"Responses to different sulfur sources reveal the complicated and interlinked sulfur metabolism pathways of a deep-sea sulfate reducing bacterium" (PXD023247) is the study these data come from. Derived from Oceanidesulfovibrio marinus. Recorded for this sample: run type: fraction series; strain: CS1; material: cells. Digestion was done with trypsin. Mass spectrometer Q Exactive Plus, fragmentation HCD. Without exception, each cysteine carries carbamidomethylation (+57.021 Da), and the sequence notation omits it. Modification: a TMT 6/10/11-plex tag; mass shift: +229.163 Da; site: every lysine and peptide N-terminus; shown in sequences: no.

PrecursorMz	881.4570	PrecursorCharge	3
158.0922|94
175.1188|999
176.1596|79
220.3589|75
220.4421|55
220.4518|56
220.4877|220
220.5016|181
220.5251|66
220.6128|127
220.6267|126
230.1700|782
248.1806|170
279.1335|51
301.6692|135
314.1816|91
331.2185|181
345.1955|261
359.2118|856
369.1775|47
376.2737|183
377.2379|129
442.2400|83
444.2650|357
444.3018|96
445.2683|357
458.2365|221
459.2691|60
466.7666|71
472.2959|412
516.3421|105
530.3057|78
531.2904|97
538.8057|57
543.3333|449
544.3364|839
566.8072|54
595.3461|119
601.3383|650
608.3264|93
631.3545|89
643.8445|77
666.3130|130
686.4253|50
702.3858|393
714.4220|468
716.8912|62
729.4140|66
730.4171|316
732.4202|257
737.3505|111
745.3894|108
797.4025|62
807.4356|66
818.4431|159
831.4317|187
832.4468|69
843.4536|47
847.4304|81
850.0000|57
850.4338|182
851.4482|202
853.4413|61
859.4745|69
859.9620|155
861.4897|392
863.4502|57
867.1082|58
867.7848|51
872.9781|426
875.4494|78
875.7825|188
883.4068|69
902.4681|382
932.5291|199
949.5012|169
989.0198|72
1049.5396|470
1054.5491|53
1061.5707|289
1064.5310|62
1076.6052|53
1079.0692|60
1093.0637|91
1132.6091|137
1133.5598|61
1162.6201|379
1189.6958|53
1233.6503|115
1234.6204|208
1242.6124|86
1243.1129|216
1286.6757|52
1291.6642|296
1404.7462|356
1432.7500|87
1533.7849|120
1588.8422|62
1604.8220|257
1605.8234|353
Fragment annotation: 158.0922 y1-17 | 175.1188 y1 | 230.1700 intact tag | 377.2379 b1 | 458.2365 y4 | 538.8057 y7^2+ | 595.3461 y8^2+ | 666.3130 b3 | 716.8912 y11^2+ | 737.3505 b4 | 847.4304 y13^2+ | 850.4338 b5 | 875.4494 precursor-18^3+ | 875.7825 precursor-17^3+ | 949.5012 b6 | 989.0198 y16^2+ | 1076.6052 y7 | 1093.0637 b15^2+ | 1133.5598 y18^2+ | 1189.6958 y8 | 1234.6204 b18^2+
Candidate: FCEALVTCGGELFNKPADR, probability 99%
Elemental formula: C110[13C]8H186N28[15N]2O34S2
Precursor error: +3.5 ppm
Explained intensity: 21%
Bond coverage: 10 of 18
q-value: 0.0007
Precursor neutral mass: 2641.349 Da